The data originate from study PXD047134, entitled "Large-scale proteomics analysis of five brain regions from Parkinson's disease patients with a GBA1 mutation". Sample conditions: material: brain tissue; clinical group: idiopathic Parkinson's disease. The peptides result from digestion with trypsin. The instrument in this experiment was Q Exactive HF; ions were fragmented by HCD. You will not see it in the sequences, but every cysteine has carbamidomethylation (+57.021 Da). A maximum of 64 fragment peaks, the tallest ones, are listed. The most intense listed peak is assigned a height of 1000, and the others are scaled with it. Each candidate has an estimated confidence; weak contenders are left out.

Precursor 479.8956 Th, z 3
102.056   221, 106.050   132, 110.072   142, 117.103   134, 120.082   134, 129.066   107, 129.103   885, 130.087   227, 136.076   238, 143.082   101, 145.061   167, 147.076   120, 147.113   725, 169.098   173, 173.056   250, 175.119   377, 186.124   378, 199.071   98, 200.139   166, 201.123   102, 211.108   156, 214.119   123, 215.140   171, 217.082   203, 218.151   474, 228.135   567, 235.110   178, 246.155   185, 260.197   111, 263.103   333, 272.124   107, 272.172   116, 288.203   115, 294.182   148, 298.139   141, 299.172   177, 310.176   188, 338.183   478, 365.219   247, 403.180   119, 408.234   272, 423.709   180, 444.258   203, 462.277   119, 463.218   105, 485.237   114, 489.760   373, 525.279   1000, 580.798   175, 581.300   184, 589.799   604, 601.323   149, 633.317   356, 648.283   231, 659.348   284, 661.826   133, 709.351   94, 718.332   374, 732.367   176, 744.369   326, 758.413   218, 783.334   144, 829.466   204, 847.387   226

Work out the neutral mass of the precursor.
1436.665 Da, the result of (m/z minus 1.00728) times 3.

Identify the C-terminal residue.
Residue: arginine (R).

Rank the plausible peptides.
DGSEAYRPGTTQR
Confidence: 0.99
Next best: none close

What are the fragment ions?
- immonium E, 102.056
- immonium Y, 136.076
- a2, 145.061
- b2, 173.056
- y1, 175.119
- int PGTTQ, 485.237
- y8^2, 489.760
- y9^2, 525.279
- y10-H2O^2, 580.798
- y10-H2O^2+i, 581.300
- y10^2, 589.799
- y11^2, 633.317
- y6, 659.348
- y12^2, 661.826

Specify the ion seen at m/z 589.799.
The m/z 589.799 peak is y10^2, meaning the last 10 residues (EAYRPGTTQR), charge 2+.